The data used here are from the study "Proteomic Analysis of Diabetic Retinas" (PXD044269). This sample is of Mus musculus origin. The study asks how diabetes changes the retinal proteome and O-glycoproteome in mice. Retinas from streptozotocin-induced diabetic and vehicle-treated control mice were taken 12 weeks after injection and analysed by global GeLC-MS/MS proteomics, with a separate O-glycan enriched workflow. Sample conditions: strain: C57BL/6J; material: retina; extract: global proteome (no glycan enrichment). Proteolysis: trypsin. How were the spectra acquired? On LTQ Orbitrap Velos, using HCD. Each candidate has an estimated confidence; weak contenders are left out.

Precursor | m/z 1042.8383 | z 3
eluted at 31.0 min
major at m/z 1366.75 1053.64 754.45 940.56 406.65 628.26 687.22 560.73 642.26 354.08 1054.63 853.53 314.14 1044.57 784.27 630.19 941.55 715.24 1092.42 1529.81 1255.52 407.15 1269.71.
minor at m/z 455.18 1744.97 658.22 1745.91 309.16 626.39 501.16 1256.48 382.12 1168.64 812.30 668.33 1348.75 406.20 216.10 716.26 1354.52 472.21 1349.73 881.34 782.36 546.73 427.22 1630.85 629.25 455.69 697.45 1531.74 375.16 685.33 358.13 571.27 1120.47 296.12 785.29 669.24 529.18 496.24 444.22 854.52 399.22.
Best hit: M[Oxidation]D[Dehydrated]HFEGPPPNYVNTYPTDLSVGAGPAILR
ID confidence: good
Modifications: oxidation on M1 and dehydration on D2
Calculated monoisotopic mass: 3125.4917 Da
Precursor mass error: +0.4 ppm
Intensity explained: 57%
Bonds covered: 16 of 28
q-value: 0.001
From protein: DmX-like protein 2 (Dmxl2, Q8BPN8)
Protein's organism: Mus musculus
Order not fixed by the main ion series: M1-H3, P9-N10, V12-T14, T17-D18, A23-R29
Fragment matches: 216.10 (NT internal); 296.12 (PTD-H2O internal); 314.14 (PTD internal); 358.13 (b6²⁺); 375.16 (PNY internal); 382.12 (b3); 406.20 (PPPN internal); 406.65 (b7²⁺); 427.22 (PTDL internal); 455.18 (b8²⁺); 529.18 (b4); 560.73 (b10²⁺); 642.26 (b11²⁺); 658.22 (b5); 685.33 (PPNYVN internal); 697.45 (y7); 715.24 (b6); 754.45 (y8); 812.30 (b7); 853.53 (y9); 940.56 (y10); 1053.64 (y11); 1120.47 (b10); 1269.71 (y13); 1348.75 (y14-H2O); 1349.73 (y14-NH3); 1366.75 (y14); 1529.81 (y15)